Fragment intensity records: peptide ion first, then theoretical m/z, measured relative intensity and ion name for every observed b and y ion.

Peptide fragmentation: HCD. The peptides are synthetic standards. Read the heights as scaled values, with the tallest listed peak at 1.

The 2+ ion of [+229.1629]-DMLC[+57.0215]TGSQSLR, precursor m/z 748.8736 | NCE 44
175.119|0.700 [y1]
288.203|0.090 [y2]
345.197|1.000 [b1]
375.235|0.080 [y3]
476.238|0.600 [b2]
503.294|0.040 [y4]
589.322|0.380 [b3]
590.326|0.080 [y5]
647.347|0.070 [y6]
748.395|0.060 [y7]
749.352|0.190 [b4]
850.400|0.060 [b5]
907.422|0.060 [b6]
908.425|0.070 [y8]
994.453|0.040 [b7]
1021.510|0.030 [y9]
1122.512|0.020 [b8]
1152.550|0.100 [y10]
1322.628|0.010 [b10]

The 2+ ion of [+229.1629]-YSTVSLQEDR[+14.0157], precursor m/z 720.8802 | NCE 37
189.135|1.000 [y1]
304.162|0.390 [y2]
393.234|0.280 [b1]
433.204|0.040 [y3]
480.266|0.150 [b2]
561.263|0.040 [y4]
581.313|0.230 [b3]
674.347|0.040 [y5]
680.382|0.220 [b4]
761.379|0.100 [y6]
767.414|0.280 [b5]
860.447|0.050 [y7]
880.498|0.110 [b6]
961.495|0.050 [y8]
1008.556|0.070 [b7]
1048.527|0.150 [y9]
1137.599|0.040 [b8]
1252.626|0.090 [b9]

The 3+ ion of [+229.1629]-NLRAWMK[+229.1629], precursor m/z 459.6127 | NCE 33
254.162|0.077 [y2²⁺]
342.721|0.115 [b4²⁺]
344.213|0.192 [b1]
376.276|1.000 [y1]
435.761|0.077 [b5²⁺]
457.297|0.231 [b2]
501.281|0.115 [b6²⁺]
507.316|0.846 [y2]
517.313|0.115 [y6²⁺]
684.435|0.038 [b4]
693.396|0.269 [y3]
764.433|0.269 [y4]

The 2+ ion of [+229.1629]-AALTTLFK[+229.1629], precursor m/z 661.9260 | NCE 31
301.207|0.660 [b1]
372.244|0.680 [b2]
376.276|0.640 [y1]
485.328|0.750 [b3]
523.344|0.700 [y2]
586.376|0.580 [b4]
636.428|0.260 [y3]
687.424|0.480 [b5]
737.476|0.570 [y4]
800.508|0.570 [b6]
838.524|1.000 [y5]
947.576|0.300 [b7]
951.608|0.470 [y6]
1022.645|0.590 [y7]

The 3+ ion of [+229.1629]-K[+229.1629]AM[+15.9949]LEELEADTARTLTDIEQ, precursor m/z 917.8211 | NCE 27
147.076|1.000 [y1]
276.119|0.480 [y2]
389.203|0.078 [y3]
459.796|0.065 [b4²⁺]
504.230|0.104 [y4]
524.317|0.143 [b5²⁺]
588.839|0.338 [b6²⁺]
605.278|0.104 [y5]
645.381|0.338 [b7²⁺]
709.902|0.571 [b8²⁺]
745.420|0.234 [b9²⁺]
802.934|0.454 [b10²⁺]
853.458|0.130 [b11²⁺]
967.027|0.078 [b13²⁺]
975.511|0.078 [y8]
1046.548|0.065 [y9]
1074.093|0.234 [b15²⁺]
1124.617|0.208 [b16²⁺]
1147.595|0.156 [y10]
1182.130|0.389 [b17²⁺]
1238.672|0.545 [b18²⁺]
1262.622|0.104 [y11]
1303.193|0.467 [b19²⁺]
1333.659|0.143 [y12]
1462.702|0.091 [y13]

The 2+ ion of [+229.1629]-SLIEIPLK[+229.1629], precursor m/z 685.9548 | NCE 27
317.202|0.120 [b1]
376.276|0.270 [y1]
430.286|0.150 [b2]
489.360|0.040 [y2]
543.370|0.250 [b3]
586.413|1.000 [y3]
672.413|0.430 [b4]
699.497|0.260 [y4]
785.497|0.690 [b5]
828.539|0.250 [y5]
941.623|0.140 [y6]
995.634|0.050 [b7]
1054.707|0.040 [y7]

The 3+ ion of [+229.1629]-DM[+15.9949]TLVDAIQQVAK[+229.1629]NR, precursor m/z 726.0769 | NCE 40
175.119|0.622 [y1]
289.162|0.203 [y2]
323.714|0.041 [y3²⁺]
345.197|0.973 [b1]
359.232|0.122 [y4²⁺]
408.766|0.135 [y5²⁺]
472.796|0.122 [y6²⁺]
492.233|0.108 [b2]
536.825|0.284 [y7²⁺]
593.280|0.378 [b3]
593.367|0.135 [y8²⁺]
628.885|1.000 [y9²⁺]
646.420|0.162 [y3]
686.399|0.162 [y10²⁺]
706.364|0.311 [b4]
717.457|0.514 [y4]
735.933|0.135 [y11²⁺]
792.475|0.622 [y12²⁺]
805.433|0.095 [b5]
816.525|0.378 [y5]
842.999|0.135 [y13²⁺]
920.460|0.351 [b6]
944.584|0.432 [y6]
991.497|0.270 [b7]
1001.556|0.027 [b14²⁺]
1072.642|0.554 [y7]
1104.581|0.068 [b8]
1185.727|0.176 [y8]
1232.639|0.014 [b9]
1256.764|0.189 [y9]
1371.791|0.270 [y10]
1470.859|0.122 [y11]
1583.943|0.041 [y12]

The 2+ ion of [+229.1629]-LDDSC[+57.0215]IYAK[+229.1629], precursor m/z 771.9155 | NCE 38
343.254|0.340 [b1]
376.276|0.720 [y1]
447.313|0.550 [y2]
458.281|0.630 [b2]
573.308|1.000 [b3]
610.376|0.590 [y3]
660.340|0.200 [b4]
723.460|0.160 [y4]
820.371|0.600 [b5]
883.491|0.110 [y5]
933.455|0.380 [b6]
970.523|0.390 [y6]
1085.550|0.210 [y7]
1096.518|0.300 [b7]
1167.555|0.160 [b8]
1200.577|0.190 [y8]

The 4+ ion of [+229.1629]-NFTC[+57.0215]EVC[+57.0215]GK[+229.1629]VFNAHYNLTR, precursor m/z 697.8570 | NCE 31
175.119|0.340 [y1]
344.213|0.090 [b1]
389.251|0.060 [y3]
402.212|0.460 [y6²⁺]
437.730|0.140 [y7²⁺]
491.282|0.090 [b2]
494.752|0.060 [y8²⁺]
503.294|0.370 [y4]
568.286|0.060 [y9²⁺]
592.329|0.360 [b3]
603.652|0.120 [y13³⁺]
636.675|0.100 [y14³⁺]
666.357|0.970 [y5]
679.689|0.100 [y15³⁺]
708.357|0.220 [b14³⁺]
752.360|0.300 [b4]
762.712|0.110 [b15³⁺]
777.894|0.360 [b9²⁺]
800.726|0.130 [b16³⁺]
803.416|0.440 [y6]
824.960|0.440 [y12²⁺]
827.428|0.250 [b10²⁺]
874.453|0.250 [y7]
881.402|0.830 [b5]
900.963|0.190 [b11²⁺]
904.975|1.000 [y13²⁺]
954.509|0.370 [y14²⁺]
957.984|0.380 [b12²⁺]
980.471|0.290 [b6]
988.496|0.360 [y8]
993.503|0.570 [b13²⁺]
1019.031|0.130 [y15²⁺]
1135.564|0.140 [y9]

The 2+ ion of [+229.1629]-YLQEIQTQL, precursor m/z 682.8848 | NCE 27
132.102|0.020 [y1]
260.160|0.230 [y2]
361.208|0.280 [y3]
393.234|0.030 [b1]
489.267|0.070 [y4]
506.318|0.090 [b2]
602.351|0.020 [y5]
634.376|0.170 [b3]
763.419|0.860 [b4]
876.503|1.000 [b5]
1004.561|0.790 [b6]
1105.609|0.310 [b7]
1233.668|0.020 [b8]